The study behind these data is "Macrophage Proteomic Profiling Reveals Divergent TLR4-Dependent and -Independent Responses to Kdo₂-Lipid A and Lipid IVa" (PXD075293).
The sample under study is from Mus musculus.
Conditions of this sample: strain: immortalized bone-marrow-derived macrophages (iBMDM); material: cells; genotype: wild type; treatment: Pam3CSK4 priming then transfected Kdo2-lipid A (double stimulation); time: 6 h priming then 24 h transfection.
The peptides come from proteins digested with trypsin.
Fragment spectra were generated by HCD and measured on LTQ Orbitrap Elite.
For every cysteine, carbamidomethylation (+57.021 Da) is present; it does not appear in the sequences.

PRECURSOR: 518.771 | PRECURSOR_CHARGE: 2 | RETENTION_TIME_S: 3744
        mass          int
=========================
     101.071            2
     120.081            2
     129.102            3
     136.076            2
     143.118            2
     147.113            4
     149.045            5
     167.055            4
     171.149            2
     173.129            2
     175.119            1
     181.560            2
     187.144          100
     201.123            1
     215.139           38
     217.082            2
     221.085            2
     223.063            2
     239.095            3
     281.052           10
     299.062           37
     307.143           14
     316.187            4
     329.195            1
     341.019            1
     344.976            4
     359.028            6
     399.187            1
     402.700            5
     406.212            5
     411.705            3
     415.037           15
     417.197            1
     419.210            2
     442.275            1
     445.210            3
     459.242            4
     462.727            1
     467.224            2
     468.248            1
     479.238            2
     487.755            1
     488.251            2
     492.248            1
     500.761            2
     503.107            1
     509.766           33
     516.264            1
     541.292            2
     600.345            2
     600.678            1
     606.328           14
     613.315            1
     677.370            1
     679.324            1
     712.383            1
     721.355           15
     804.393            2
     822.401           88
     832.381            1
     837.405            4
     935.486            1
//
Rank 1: TLTDSLVCK (confidence 0.99)
Modifications: only the fixed ones
Elemental formula: C43H77N11O16S
Theoretical neutral mass: 1035.5270 Da
Matched intensity: 72%
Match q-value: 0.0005
Source protein: Elongation factor 2 (Eef2, P58252)
Location: 34-42
Species: Mus musculus
Termini: one end was not made by the enzyme
What each peak is: 129.102 is y1-H2O; 147.113 is y1; 173.129 is internal SL-CO; 187.144 is a2; 201.123 is internal SL; 215.139 is b2; 217.082 is internal TD; 307.143 is y2; 316.187 is b3; 402.700 is y7-H2O^2; 406.212 is y3; 411.705 is y7^2; 417.197 is internal LTDS; 459.242 is y8-H2O^2; 468.248 is y8^2; 509.766 is p-H2O^2; 606.328 is y5; 613.315 is b6-H2O; 712.383 is b7-H2O; 721.355 is y6; 804.393 is y7-H2O; 822.401 is y7; 935.486 is y8